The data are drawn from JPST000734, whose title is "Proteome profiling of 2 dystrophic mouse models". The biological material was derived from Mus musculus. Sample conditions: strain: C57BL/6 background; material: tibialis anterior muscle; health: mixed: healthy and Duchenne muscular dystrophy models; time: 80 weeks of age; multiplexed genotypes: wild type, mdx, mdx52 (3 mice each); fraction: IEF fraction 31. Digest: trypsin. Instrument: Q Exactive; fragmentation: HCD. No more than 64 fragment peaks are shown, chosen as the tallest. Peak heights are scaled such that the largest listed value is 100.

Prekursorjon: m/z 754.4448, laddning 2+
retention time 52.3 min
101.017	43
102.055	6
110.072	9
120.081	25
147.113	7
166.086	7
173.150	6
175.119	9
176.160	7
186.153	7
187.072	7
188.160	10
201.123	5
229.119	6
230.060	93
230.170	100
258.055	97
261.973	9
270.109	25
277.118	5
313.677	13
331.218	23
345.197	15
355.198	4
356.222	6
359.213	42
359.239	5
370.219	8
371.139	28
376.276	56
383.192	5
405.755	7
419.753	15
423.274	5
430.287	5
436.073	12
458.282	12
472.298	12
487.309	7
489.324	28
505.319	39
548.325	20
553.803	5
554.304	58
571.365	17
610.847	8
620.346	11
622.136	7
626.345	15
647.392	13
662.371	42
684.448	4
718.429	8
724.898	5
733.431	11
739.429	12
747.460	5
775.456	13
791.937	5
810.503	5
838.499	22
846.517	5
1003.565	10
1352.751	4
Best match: [TMT6plex]-ELW[Trp->Kynurenin]IIDEK[TMT6plex]
Reliability: fairly confident
Modifications: a TMT 6/10/11-plex tag on the N-terminus, oxidation to kynurenine on W3 and a TMT 6/10/11-plex tag on K8; Calculated mass: 1506.8699 Da; Mass error: +3.4 ppm; Matched intensity: 34%; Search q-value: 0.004; Residues whose order the peaks leave open: none
Assigned peaks:
101.017	43 (?)
102.055	6 (Imm-E)
110.072	9 (?)
120.081	25 (?)
147.113	7 (?)
166.086	7 (?)
173.150	6 (?)
175.119	9 (?)
176.160	7 (?)
186.153	7 (?)
187.072	7 (?)
188.160	10 (?)
201.123	5 (?)
229.119	6 (?)
230.060	93 (?)
230.170	100 (intact tag)
258.055	97 (?)
261.973	9 (?)
270.109	25 (?)
277.118	5 (?)
313.677	13 (?)
331.218	23 (a1)
345.197	15 (?)
355.198	4 (?)
356.222	6 (?)
359.213	42 (b1)
359.239	5 (?)
370.219	8 (?)
371.139	28 (?)
376.276	56 (y1)
383.192	5 (?)
405.755	7 (?)
419.753	15 (?)
423.274	5 (?)
430.287	5 (?)
436.073	12 (?)
458.282	12 (?)
472.298	12 (b2)
487.309	7 (y2-H2O)
489.324	28 (?)
505.319	39 (y2)
548.325	20 (?)
553.803	5 (?)
554.304	58 (?)
571.365	17 (?)
610.847	8 (?)
620.346	11 (y3)
622.136	7 (?)
626.345	15 (?)
647.392	13 (?)
662.371	42 (b3)
684.448	4 (?)
718.429	8 (?)
724.898	5 (?)
733.431	11 (y4)
739.429	12 (?)
747.460	5 (a4)
775.456	13 (b4)
791.937	5 (?)
810.503	5 (?)
838.499	22 (?)
846.517	5 (y5)
1003.565	10 (b6)
1352.751	4 (?)